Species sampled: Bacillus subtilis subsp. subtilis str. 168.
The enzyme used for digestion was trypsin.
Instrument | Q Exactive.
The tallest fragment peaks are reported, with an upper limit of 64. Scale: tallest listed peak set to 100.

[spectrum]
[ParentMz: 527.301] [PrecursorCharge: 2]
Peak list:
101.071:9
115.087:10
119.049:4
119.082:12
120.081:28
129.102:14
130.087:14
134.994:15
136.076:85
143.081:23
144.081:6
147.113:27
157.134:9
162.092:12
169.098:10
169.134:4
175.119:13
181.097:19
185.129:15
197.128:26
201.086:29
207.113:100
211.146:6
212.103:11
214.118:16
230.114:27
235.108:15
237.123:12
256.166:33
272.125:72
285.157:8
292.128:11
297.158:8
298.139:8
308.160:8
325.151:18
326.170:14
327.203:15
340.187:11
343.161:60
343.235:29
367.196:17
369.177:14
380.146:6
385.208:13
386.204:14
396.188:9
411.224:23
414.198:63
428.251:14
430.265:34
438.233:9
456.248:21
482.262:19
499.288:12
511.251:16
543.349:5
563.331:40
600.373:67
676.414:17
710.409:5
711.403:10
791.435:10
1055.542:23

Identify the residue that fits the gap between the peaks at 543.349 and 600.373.
Spacing 57.024 -> glycine (G), residue mass 57.021.

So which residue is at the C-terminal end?
Lysine, written K.

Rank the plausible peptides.
[Gln->pyro-Glu]-QITQGLSPVK
Chance of being right: 0.99

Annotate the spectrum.
101.07	Q immonium
129.10	y1-H2O
130.09	y1-NH3
147.11	y1
197.13	a2
207.11	b2-H2O
308.16	b3-H2O
326.17	b3
343.24	y3
386.20	internal-QGLS
430.27	y4
511.25	b5
543.35	y5
600.37	y6
710.41	y7-H2O
711.40	y7-NH3

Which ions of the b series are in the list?
b3 and b5.

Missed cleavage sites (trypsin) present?
It has none.

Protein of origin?
Phosphoserine phosphatase RsbP (rsbP, O07014), residues 247 to 256.